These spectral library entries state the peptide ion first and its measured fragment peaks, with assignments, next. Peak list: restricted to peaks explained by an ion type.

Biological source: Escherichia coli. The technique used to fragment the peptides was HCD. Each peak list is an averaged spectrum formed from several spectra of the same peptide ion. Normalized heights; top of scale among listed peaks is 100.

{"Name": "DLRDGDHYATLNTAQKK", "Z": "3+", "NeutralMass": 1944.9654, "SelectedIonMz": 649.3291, "ms2": [[405.180, 100, "b7(2+)"], [809.353, 70, "b7"], [136.076, 68, "imm Y"], [974.563, 61, "y9"], [486.712, 57, "b8(2+)"], [672.292, 55, "b6"], [903.525, 51, "y8"], [522.231, 48, "b9(2+)"], [563.749, 45, "b10-H2O(2+)"], [643.659, 33, "precursor-NH3(3+)"], [689.394, 32, "y6"], [147.113, 26, "y1"], [802.473, 24, "y7"], [643.329, 24, "precursor-H2O(3+)"], [572.754, 22, "b10(2+)"], [686.316, 18, "b12(2+)"], [275.208, 17, "y2"], [610.986, 17, "y16(3+)"], [1137.623, 15, "y10"], [575.352, 13, "y5"], [727.836, 12, "b13-H2O(2+)"], [201.123, 11, "a2"], [957.527, 10, "y9-NH3"], [197.128, 10, "int TL-H2O"], [772.361, 9, "b14(2+)"], [242.113, 9, "b4-NH3(2+)"], [474.302, 9, "y4"], [557.265, 9, "b5"], [763.355, 9, "b14-H2O(2+)"], [500.246, 9, "b4"], [257.160, 9, "int QK"], [569.314, 8, "y10(2+)"], [620.290, 8, "b11-H2O(2+)"], [972.413, 7, "b8"], [403.266, 7, "y3"], [415.196, 7, "int NTAQ"], [216.098, 6, "int NT"], [736.840, 6, "b13(2+)"], [791.340, 6, "b7-H2O"], [200.103, 5, "int AQ"], [215.139, 5, "int TL"]]}
Est. probability: 99%

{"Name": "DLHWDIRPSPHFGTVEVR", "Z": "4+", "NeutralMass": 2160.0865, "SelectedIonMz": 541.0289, "ms2": [[110.072, 100, "imm H"], [120.081, 85, "imm F"], [660.368, 60, "y6"], [274.187, 42, "y2"], [201.123, 37, "a2"], [807.436, 34, "y7"], [175.119, 31, "y1"], [366.177, 26, "b3"], [498.943, 22, "y13(3+)"], [667.282, 20, "b5"], [603.348, 15, "y5"], [403.229, 13, "y3"], [439.171, 13, "int HWD"], [560.780, 13, "b9(2+)"], [454.279, 10, "int IRPS"], [502.299, 10, "y4"], [159.092, 9, "imm W"], [348.166, 9, "b3-H2O"], [644.999, 8, "y16(3+)"], [102.055, 8, "imm E"], [677.835, 7, "b11(2+)"], [747.911, 7, "y13(2+)"], [805.427, 7, "y14(2+)"], [324.146, 7, "int HW"], [898.463, 6, "y15(2+)"], [251.150, 5, "int LH"], [158.092, 5, "y1-NH3"], [642.358, 5, "y6-H2O"], [296.150, 5, "int HW-CO"], [387.193, 5, "int GTVE"]]}
Est. probability: 99%

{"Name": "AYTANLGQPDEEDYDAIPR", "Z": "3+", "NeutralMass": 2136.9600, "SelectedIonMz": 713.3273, "ms2": [[272.172, 100, "y2"], [456.293, 78, "y4"], [571.320, 67, "y5"], [849.410, 55, "y7"], [734.383, 53, "y6"], [213.087, 48, "int PD"], [1319.576, 46, "y11"], [207.113, 40, "a2"], [978.453, 33, "y8"], [342.130, 31, "int PDE"], [586.199, 30, "int PDEED"], [1107.496, 30, "y9"], [175.119, 28, "y1"], [660.291, 27, "y11(2+)"], [185.092, 26, "int PD-CO"], [1222.524, 25, "y10"], [255.145, 23, "y2-NH3"], [385.256, 23, "y3"], [235.108, 20, "b2"], [471.172, 19, "int PDEE"], [634.320, 17, "b6"], [802.375, 17, "b8-NH3"], [318.145, 16, "b3-H2O"], [287.135, 14, "int TAN"], [336.155, 13, "b3"], [228.134, 13, "int NL"], [504.208, 12, "b5-NH3"], [617.295, 10, "b6-NH3"], [521.236, 10, "b5"], [200.139, 10, "int NL-CO"], [651.285, 10, "y11-H2O(2+)"], [389.182, 9, "b4-H2O"], [819.400, 9, "b8"], [1089.484, 9, "y9-H2O"], [801.388, 9, "b8-H2O"], [616.309, 9, "b6-H2O"], [400.219, 7, "int TANL"], [503.225, 6, "b5-H2O"], [674.317, 6, "b7-NH3"], [173.092, 6, "int TA"], [960.440, 6, "y8-H2O"], [1301.567, 5, "y11-H2O"], [691.343, 5, "b7"], [171.113, 5, "int LG"], [673.331, 5, "b7-H2O"], [450.198, 4, "int YTAN"], [158.092, 4, "y1-NH3"], [493.241, 4, "a5"], [265.118, 4, "int YT"], [324.119, 4, "int PDE-H2O"], [259.092, 4, "int EE"], [241.082, 3, "int EE-H2O"], [394.124, 3, "int DYD"], [350.135, 3, "int YDA"], [269.124, 3, "int TAN-H2O"]]}
Est. probability: 99%

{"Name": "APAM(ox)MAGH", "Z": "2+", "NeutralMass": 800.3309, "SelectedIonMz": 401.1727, "ms2": [[70.066, 100, "imm P"], [141.102, 53, "a2"], [365.654, 49, "y7(2+)"], [169.097, 35, "b2"], [110.072, 34, "imm H"], [156.077, 32, "y1"], [333.655, 20, "y7-CH4SO(2+)"], [633.247, 18, "y6"], [569.248, 13, "y6-CH4SO"], [213.099, 9, "y2"], [562.211, 8, "y5"], [415.175, 8, "y4"], [284.136, 7, "y3"], [498.211, 6, "y5-CH4SO"]]}
Est. probability: 90%
Runners-up: APAMM(ox)AGH (10%)

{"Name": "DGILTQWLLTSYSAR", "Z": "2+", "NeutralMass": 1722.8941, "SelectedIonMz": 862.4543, "ms2": [[1096.580, 100, "y9"], [286.140, 92, "b3"], [797.416, 84, "y7"], [910.500, 83, "y8"], [684.332, 66, "y6"], [1325.688, 65, "y11"], [1224.639, 53, "y10"], [583.284, 34, "y5"], [258.145, 32, "a3"], [175.119, 27, "y1"], [215.139, 21, "int LT"], [230.114, 20, "int TQ"], [1438.771, 18, "y12"], [136.076, 17, "imm Y"], [333.188, 15, "y3"], [496.251, 15, "y4"], [399.225, 14, "b4"], [1207.616, 12, "y10-NH3"], [482.262, 12, "b5-H2O"], [343.199, 11, "int LTQ"], [197.129, 11, "int LT-H2O"], [159.092, 10, "imm W"], [325.188, 10, "int LTQ-H2O"], [500.273, 9, "b5"], [814.410, 9, "b7"], [610.321, 9, "b6-H2O"], [416.194, 8, "int TQW"], [246.156, 7, "y2"], [171.113, 7, "int GI"], [143.118, 7, "int GI-CO"], [927.496, 6, "b8"], [187.144, 6, "int LT-CO"], [212.103, 6, "int TQ-H2O"], [796.400, 6, "b7-H2O"], [158.093, 5, "y1-NH3"], [472.279, 5, "a5"], [173.056, 5, "b2"], [603.818, 5, "y10-H2O(2+)"], [628.332, 5, "b6"], [1308.667, 5, "y11-NH3"], [284.197, 4, "int GIL"], [1206.627, 4, "y10-H2O"]]}
Est. probability: 99%

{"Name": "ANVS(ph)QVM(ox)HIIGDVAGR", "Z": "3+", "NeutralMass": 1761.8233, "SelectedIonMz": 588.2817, "ms2": [[687.378, 100, "y7"], [186.087, 72, "b2"], [574.295, 71, "y6"], [402.246, 44, "y4"], [175.119, 33, "y1"], [169.061, 29, "b2-NH3"], [800.463, 29, "y8"], [690.853, 27, "y13-H3PO4(2+)"], [937.519, 18, "y9"], [158.092, 10, "a2"], [469.263, 8, "y9(2+)"], [251.150, 8, "int HI"], [740.393, 7, "y14-H3PO4(2+)"], [1020.555, 7, "y10-CH4SO"]]}
Est. probability: 99%